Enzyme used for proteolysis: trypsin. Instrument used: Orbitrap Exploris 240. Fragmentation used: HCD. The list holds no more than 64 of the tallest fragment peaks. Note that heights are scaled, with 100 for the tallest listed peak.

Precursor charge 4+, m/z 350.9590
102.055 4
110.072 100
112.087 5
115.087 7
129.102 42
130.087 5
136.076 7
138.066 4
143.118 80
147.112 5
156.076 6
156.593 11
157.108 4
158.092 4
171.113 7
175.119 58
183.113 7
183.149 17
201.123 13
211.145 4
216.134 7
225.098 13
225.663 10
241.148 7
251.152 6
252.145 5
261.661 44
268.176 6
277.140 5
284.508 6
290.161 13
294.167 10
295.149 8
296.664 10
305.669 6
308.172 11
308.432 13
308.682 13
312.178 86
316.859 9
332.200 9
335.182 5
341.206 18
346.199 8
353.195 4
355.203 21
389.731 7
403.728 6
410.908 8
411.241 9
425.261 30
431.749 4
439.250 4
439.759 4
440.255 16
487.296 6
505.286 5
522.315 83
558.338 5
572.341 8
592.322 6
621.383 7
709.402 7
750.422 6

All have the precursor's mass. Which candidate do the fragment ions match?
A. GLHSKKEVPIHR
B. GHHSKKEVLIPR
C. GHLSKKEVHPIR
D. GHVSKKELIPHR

Best fit: A

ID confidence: near certain
Identified fragments: 175.119 (y1 +R), 312.178 (y2 +H), 156.593 (y2++), 425.261 (y3 +I), 522.315 (y4 +P), 261.661 (y4++), 621.383 (y5 +V), 750.422 (y6 +E), 410.908 (y10+++), 308.432 (y10++++), 171.113 (b2 +GL), 308.172 (b3 +H), 440.255 (b8++), 157.108 (y1-H2O), 158.092 (y1-NH3), 294.167 (y2-H2O), 295.149 (y2-NH3), 290.161 (b3-H2O), 505.286 (b5-H2O), 143.118 (a2), 183.149 (PI-CO internal), 211.145 (PI internal), 216.134 (SK internal), 225.098 (HS internal), 251.152 (LH internal), 335.182 (HSK-H2O internal), 353.195 (HSK internal), 102.055 (E immonium), 110.072 (H immonium), 112.087 (R-NH3 immonium), 308.682 (y10++++ M+1), 411.241 (y10+++ M+1)